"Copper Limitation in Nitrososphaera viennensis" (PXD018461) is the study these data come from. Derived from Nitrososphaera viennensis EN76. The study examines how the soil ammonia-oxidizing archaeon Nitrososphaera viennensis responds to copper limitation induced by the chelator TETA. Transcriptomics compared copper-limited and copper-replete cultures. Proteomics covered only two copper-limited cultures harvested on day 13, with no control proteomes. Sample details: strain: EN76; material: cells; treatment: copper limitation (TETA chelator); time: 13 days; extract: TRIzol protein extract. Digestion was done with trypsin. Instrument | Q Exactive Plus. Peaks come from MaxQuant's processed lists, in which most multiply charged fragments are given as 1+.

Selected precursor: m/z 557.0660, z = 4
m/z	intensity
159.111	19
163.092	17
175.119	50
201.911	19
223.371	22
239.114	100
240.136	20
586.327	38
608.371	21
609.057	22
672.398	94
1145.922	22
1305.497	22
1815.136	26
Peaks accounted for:
  175.119 y1
  239.114 b2
  608.371 y10++
  672.398 y11++
Rank 1: THSVKETVQALTMLELLRR
Probability correct: 60%